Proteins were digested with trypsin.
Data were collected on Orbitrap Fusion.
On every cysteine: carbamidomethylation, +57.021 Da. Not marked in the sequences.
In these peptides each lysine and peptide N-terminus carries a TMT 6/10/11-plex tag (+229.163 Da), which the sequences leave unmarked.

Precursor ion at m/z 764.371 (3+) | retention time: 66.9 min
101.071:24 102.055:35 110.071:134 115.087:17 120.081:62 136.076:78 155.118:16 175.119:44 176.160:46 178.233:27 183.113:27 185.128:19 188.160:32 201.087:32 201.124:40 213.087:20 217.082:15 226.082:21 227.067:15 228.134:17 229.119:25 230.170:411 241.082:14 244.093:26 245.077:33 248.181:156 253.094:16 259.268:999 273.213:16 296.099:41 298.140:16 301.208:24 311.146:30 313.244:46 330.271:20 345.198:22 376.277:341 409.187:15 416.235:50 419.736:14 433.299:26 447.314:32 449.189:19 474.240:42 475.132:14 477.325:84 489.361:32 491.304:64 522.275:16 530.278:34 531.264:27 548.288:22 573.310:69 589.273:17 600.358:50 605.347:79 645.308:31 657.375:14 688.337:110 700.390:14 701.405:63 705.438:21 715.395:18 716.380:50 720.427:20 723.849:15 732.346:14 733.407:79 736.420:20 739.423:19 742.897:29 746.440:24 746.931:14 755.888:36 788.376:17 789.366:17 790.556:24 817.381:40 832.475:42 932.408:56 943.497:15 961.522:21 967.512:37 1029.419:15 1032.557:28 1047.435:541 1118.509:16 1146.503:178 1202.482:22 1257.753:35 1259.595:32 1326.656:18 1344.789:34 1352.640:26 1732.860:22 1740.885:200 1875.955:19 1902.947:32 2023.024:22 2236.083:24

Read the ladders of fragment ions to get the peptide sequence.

Charge 3+ and m/z 764.371 put the neutral mass of the precursor at 2290.091 Da.

y series read C-terminus first; origin at water plus a proton (19.018):
y1 376.277: +357.259 = K(+229.16)
y2 491.304: +115.027 = D
y3 605.347: +114.043 = N
y4 733.407: +128.060 = Q
y5 832.475: +99.068 = V
y6 961.522: +129.047 = E
y7 1032.557: +71.035 = A
Intact peptide (MH+) less the final y ion: 1258.54 = unidentified residues

b ions: N-terminus first, starting mass one proton (1.007):
b1 345.198: +344.191 = D with the terminal +229.16
b2 474.240: +129.042 = E
b3 573.310: +99.070 = V
b4 688.337: +115.027 = D
b5 817.381: +129.044 = E
b6 932.408: +115.027 = D
b7 1047.435: +115.027 = D
b8 1146.503: +99.068 = V
b9 1259.595: +113.092 = L/I

Answer: the peptide is DEVDEDDVLAEVQNDK, with calculated mass 2290.122 Da. These steps cannot tell L from I.

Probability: 90%
Annotated peaks: 376.277: y1; 491.304: y2; 605.347: y3; 733.407: y4; 832.475: y5; 961.522: y6; 1032.557: y7; 345.198: b1; 474.240: b2; 573.310: b3; 688.337: b4; 817.381: b5; 932.408: b6; 1047.435: b7; 1146.503: b8; 1259.595: b9; 715.395: y4-H2O; 716.380: y4-NH3; 1029.419: b7-H2O; 1118.509: a8; 475.132: int. DEDD; 101.071: imm. Q; 102.055: imm. E; 230.170: intact tag